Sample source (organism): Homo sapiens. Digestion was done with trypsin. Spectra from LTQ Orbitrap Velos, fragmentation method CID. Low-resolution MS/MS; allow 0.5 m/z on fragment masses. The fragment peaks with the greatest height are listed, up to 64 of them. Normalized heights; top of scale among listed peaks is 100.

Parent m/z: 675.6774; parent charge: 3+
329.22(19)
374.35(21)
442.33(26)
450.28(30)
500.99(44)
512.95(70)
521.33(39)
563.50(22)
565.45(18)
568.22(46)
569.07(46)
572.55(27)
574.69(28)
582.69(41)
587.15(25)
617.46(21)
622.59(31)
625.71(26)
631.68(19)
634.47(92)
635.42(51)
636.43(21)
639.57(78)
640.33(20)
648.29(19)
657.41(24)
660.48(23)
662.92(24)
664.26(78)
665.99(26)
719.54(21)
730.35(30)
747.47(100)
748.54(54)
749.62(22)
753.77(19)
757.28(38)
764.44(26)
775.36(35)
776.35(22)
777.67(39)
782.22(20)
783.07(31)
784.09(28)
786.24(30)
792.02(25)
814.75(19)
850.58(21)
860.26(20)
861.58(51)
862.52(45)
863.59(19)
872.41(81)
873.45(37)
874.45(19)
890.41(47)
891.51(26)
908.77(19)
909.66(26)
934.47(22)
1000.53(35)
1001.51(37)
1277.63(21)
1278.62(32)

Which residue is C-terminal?
Arginine (R)

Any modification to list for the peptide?
Yep: ammonia loss on Q10.

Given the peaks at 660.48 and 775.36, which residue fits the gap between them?
Observed difference: 114.88. Matching residue: aspartate (D). Residue mass: 115.03.

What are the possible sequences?
HAVVNLINYQ(-17.03)DDAELATR (very likely, 90%)

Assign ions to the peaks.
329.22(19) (y3-H2O)
374.35(21) (b7^2)
442.33(26) (y4-H2O)
450.28(30) (?)
500.99(44) (?)
512.95(70) (b9^2)
521.33(39) (b5)
563.50(22) (?)
565.45(18) (?)
568.22(46) (b10^2)
569.07(46) (?)
572.55(27) (?)
574.69(28) (?)
582.69(41) (y10^2)
587.15(25) (?)
617.46(21) (?)
622.59(31) (?)
625.71(26) (?)
631.68(19) (?)
634.47(92) (b6)
635.42(51) (b6 M+1)
636.43(21) (?)
639.57(78) (?)
640.33(20) (?)
648.29(19) (?)
657.41(24) (?)
660.48(23) (y6)
662.92(24) (?)
664.26(78) (?)
665.99(26) (?)
719.54(21) (?)
730.35(30) (?)
747.47(100) (b7)
748.54(54) (b7 M+1)
749.62(22) (?)
753.77(19) (?)
757.28(38) (?)
764.44(26) (?)
775.36(35) (y7)
776.35(22) (y7 M+1)
777.67(39) (?)
782.22(20) (?)
783.07(31) (?)
784.09(28) (?)
786.24(30) (?)
792.02(25) (?)
814.75(19) (?)
850.58(21) (y15-H2O^2)
860.26(20) (?)
861.58(51) (b8)
862.52(45) (?)
863.59(19) (?)
872.41(81) (?)
873.45(37) (?)
874.45(19) (?)
890.41(47) (y8)
891.51(26) (y8 M+1)
908.77(19) (?)
909.66(26) (?)
934.47(22) (?)
1000.53(35) (?)
1001.51(37) (y9)
1277.63(21) (?)
1278.62(32) (y11)

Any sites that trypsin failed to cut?
It has none.